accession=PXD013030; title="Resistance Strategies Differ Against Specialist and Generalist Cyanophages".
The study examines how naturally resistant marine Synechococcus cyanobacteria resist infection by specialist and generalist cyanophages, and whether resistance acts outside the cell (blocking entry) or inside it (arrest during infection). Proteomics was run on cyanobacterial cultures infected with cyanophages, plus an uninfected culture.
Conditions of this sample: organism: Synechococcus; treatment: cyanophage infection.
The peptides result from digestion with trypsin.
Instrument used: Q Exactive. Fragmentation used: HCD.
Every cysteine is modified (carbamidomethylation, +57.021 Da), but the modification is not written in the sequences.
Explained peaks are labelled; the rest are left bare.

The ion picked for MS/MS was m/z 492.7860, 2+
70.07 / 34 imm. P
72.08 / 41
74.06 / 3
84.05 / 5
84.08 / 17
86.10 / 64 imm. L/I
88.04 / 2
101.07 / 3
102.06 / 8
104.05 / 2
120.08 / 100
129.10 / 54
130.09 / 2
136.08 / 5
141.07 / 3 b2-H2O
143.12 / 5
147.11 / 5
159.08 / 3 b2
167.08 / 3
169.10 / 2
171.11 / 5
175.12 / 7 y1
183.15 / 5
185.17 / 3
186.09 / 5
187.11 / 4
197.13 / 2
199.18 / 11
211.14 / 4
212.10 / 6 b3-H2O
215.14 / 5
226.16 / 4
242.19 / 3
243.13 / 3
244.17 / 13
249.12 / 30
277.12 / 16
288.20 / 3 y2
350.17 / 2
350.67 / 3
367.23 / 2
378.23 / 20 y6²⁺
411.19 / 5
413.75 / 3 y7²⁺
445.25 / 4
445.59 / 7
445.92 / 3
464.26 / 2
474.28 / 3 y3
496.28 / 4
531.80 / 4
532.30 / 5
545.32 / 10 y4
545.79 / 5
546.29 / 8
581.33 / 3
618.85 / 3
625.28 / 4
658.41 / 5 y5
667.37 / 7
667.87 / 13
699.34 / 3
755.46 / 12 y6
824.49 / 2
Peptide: ASAPLAWLR [high]
Elemental formula: C46H73N13O11
Share of listed intensity explained: 27%
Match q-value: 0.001
Observed mass: 983.557 Da
Residues the ladder does not order: A1-S2